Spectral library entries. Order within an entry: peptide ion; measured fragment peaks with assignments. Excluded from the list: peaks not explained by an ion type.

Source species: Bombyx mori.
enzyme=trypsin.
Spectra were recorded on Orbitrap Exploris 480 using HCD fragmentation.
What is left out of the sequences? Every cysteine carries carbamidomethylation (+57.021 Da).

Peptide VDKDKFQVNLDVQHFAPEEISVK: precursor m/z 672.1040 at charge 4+
(187.108 390)(a2) (200.140 178)(int. QV-28)
(201.125 95)(int. IS) (215.103 289)(b2)
(227.101 160)(int. PE) (228.135 265)(int. QV)
(244.130 231)(int. DK) (246.181 196)(y2)
(276.134 105)(int. FQ) (333.213 395)(y3)
(343.161 140)(int. NLD) (356.144 380)(int. PEE)
(401.227 127)(y7(2+)) (422.718 95)(b7-17(2+))
(446.301 220)(y4) (458.232 108)(b4)
(469.232 211)(int. PEEI) (575.348 148)(y5)
(578.804 234)(y10(2+)) (586.313 104)(b5)
(634.320 136)(y11-17(2+)) (651.839 299)(b11(2+))
(692.367 149)(y12(2+)) (701.372 95)(b12(2+))
(715.373 102)(b6-18) (733.387 113)(b6)
(749.881 135)(y13(2+)) (765.406 136)(b13(2+))
(801.437 999)(y7) (806.428 192)(y14(2+))
(844.411 126)(b7-17) (854.434 94)(y15-18(2+))
(861.450 262)(b7) (863.449 197)(y15(2+))
(872.472 729)(y8) (960.512 138)(b8)
(1019.543 538)(y9) (1156.598 271)(y10)
Confidence: near certain, 99%

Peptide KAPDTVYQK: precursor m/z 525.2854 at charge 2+
(129.102 999)(y1-18) (130.086 49)(y1-17)
(136.076 113)(immonium Y) (147.113 127)(y1)
(173.129 28)(int. TV-28) (182.129 62)(b2-18)
(183.113 50)(b2-17) (200.140 127)(b2)
(201.123 26)(int. TV) (213.087 21)(int. PD)
(217.082 22)(int. DT) (257.160 25)(y2-18)
(258.145 50)(y2-17) (275.171 45)(y2)
(292.130 44)(int. YQ) (296.124 30)(int. PDT-18)
(314.135 32)(int. PDT) (316.153 21)(int. DTV)
(395.195 52)(b4-17) (412.222 40)(b4)
(413.204 56)(int. PDTV) (417.205 21)(y7-17(2+))
(425.719 250)(y7(2+)) (438.236 87)(y3)
(537.305 37)(y4) (576.266 46)(int. PDTVY)
(638.352 105)(y5) (704.321 61)(int. PDTVYQ)
(753.379 187)(y6) (775.392 21)(b7)
(850.431 406)(y7) (921.463 85)(y8)
Confidence: near certain, 99%

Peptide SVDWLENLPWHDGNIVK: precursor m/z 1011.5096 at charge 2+
(159.092 636)(immonium W) (159.113 260)(a2)
(187.108 161)(b2) (244.093 57)(int. EN)
(246.182 141)(y2) (272.176 81)(int. WL-28)
(300.170 76)(int. WL) (302.134 305)(b3)
(357.178 94)(int. LEN) (415.200 105)(int. DWL)
(460.220 208)(a4) (488.215 223)(b4)
(530.335 166)(y5) (536.229 81)(int. PWHD)
(583.287 64)(b5-18) (601.301 97)(b5)
(645.360 134)(y6) (707.289 129)(int. PWHDGN)
(730.343 71)(b6) (782.421 223)(y7)
(844.392 58)(b7) (957.470 105)(b8)
(968.501 76)(y8) (1047.526 85)(y9-18)
(1048.527 112)(y9-17) (1065.551 999)(y9)
(1178.633 146)(y10) (1275.638 75)(y11-17)
(1292.681 191)(y11) (1403.714 62)(y12-18)
(1404.705 84)(y12-17) (1421.725 224)(y12)
(1534.810 129)(y13)
Confidence: near certain, 99%

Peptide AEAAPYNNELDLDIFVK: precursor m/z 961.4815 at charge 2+
(173.093 182)(a2) (201.087 640)(b2)
(272.125 999)(b3) (343.161 119)(b4)
(393.251 157)(y3) (506.340 129)(y4)
(734.456 127)(y6) (849.483 170)(y7)
(1205.646 137)(y10)
Confidence: near certain, 99%